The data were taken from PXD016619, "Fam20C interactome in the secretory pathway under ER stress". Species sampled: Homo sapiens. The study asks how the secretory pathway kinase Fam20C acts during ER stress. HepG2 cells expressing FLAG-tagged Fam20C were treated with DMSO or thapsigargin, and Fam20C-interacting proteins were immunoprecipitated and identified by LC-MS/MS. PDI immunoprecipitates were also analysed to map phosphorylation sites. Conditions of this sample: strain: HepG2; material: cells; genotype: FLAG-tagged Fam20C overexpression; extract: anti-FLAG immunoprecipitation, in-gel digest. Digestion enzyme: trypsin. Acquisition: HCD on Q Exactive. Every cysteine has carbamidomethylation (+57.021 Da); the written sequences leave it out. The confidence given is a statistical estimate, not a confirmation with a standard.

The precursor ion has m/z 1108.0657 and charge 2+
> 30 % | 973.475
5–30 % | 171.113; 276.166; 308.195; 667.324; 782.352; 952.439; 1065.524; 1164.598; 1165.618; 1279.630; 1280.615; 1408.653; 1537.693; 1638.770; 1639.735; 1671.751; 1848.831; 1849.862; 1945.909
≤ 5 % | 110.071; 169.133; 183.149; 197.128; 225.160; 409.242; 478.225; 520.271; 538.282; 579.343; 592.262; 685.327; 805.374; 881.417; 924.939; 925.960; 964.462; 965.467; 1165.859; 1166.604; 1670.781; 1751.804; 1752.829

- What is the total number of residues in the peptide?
  Length: 20 residues.

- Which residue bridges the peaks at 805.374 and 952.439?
  It works out to 147.065, which fits phenylalanine (F) (residue mass 147.068).

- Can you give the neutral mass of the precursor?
  Neutral mass = 2 × (m/z − 1.00728) = 2214.117 Da.

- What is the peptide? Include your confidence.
  VAVPPLTEEDVLFNVNSDTR, 0.99

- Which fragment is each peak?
  169.13 internal VP-CO, 171.11 b2+, 197.13 internal VP, 276.17 y2+, 308.20 internal PPL, 409.24 internal PPLT, 478.23 y4+, 538.28 internal PPLTE, 592.26 y5+, 667.32 internal PPLTEE, 805.37 y7+, 924.94 y16++, 952.44 y8+, 964.46 y17-H2O++, 973.48 y17++, 1065.52 y9+, 1164.60 y10+, 1279.63 y11+, 1408.65 y12+, 1537.69 y13+, 1638.77 y14+, 1751.80 y15+, 1945.91 y17+

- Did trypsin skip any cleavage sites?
  No.